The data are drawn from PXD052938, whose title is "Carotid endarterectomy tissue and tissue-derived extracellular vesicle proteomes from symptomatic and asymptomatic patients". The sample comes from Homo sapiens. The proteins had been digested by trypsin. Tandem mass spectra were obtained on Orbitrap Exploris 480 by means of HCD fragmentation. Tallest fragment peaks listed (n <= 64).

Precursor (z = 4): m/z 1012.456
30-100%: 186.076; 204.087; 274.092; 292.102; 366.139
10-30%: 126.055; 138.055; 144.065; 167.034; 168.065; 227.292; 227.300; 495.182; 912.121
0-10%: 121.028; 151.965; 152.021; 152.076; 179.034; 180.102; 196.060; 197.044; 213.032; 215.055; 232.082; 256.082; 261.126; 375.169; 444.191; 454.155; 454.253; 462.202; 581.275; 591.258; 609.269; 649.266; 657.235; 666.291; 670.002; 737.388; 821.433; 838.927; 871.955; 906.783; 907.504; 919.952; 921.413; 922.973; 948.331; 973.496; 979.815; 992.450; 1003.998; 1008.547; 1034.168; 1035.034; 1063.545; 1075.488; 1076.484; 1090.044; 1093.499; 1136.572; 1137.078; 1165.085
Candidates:
1. IM[Oxidation]NSFGPSAATPAPPGVDTPPPSRPEK with O-linked sugar of composition HexNAc2Hex2NeuAc2 (+1312.455 Da) (unlocalised) 0.90
Neutral mass: 4045.795 Da
Fragment annotation:
mz,ion
907.50,y8
454.25,y8 2+
1008.55,y9 +T
737.39,y14 2+
821.43,y16 2+ +PA
871.96,y17 2+ +T
1035.03,y21 2+
1063.55,y22 2+ +G
1137.08,y23 2+ +F
261.13,b2 +IM[Oxidation]
375.17,b3 +N
462.20,b4 +S
609.27,b5 +F
666.29,b6 +G
921.41,b9 +PSA
992.45,b10 +A
1093.50,b11 +T
444.19,b4-H2O
591.26,b5-H2O
649.27,b6-NH3
1075.49,b11-H2O
581.28,a5
138.06,oxonium HexNAc fragment
144.07,oxonium HexNAc fragment
168.07,oxonium HexNAc-2H2O
186.08,oxonium HexNAc-H2O
204.09,oxonium HexNAc
274.09,oxonium NeuAc-H2O
292.10,oxonium NeuAc
366.14,oxonium HexHexNAc
657.24,oxonium HexHexNAcNeuAc
912.12,Y0 3+
979.82,Y1 3+
1076.48,b11-H2O M+1